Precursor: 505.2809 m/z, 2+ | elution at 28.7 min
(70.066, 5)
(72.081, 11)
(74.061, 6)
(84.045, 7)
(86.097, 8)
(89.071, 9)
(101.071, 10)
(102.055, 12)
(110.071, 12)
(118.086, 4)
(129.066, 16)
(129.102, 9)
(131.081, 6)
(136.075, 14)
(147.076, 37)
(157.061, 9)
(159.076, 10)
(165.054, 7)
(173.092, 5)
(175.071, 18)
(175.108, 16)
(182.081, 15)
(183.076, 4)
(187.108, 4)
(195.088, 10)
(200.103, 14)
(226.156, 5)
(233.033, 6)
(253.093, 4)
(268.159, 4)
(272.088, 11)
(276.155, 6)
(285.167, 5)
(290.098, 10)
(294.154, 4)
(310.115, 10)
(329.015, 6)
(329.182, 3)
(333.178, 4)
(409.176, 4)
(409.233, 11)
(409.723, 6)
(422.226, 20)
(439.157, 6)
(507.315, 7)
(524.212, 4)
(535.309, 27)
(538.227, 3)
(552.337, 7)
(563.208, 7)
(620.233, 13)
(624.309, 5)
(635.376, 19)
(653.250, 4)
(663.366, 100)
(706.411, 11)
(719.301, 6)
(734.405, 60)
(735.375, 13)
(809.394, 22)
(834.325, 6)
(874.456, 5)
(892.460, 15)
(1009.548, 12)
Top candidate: RQHLQATGV
Certainty: 99%
Modifications: none
Theoretical neutral mass: 1008.5465 Da
Precursor error: +0.8 ppm
Share of listed intensity explained: 52%
Backbone bonds with an ion: 7 of 8
From protein: Cullin-3 (CUL3, Q13618)
Residues: 488-496
Measured neutral mass: 1008.547 Da
Ions assigned: b5 663.366 | b6 734.405 | b4 535.309 | b3 422.226 | a5 635.376 | y2 175.108 | internal QA 200.103 | precursor 1009.548 | H immonium 110.071 | V immonium 72.081 | a6 706.411 | Q immonium 101.071 | internal TG 159.076 | L/I immonium 86.097 | a4 507.315 | Q-NH3 immonium 84.045 | T immonium 74.061 | y3 276.155 | internal TG-CO 131.081 | b8-H2O 874.456 | internal AT 173.092 | b2 285.167 | y1 118.086 | b4²⁺ 268.159 | y4-H2O 329.182
Probable co-eluting peptide: SSDVGHDEY [z=2] - b2 175.071 | y1 182.081 | b3 290.098 | y4 563.208 | y5 620.233 | y6 719.301 | y7 834.325

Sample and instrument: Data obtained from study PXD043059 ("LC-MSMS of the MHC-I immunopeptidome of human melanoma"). The material is from Homo sapiens. Sample preparation did not include digestion with a protease. MS/MS acquired on orbitrap.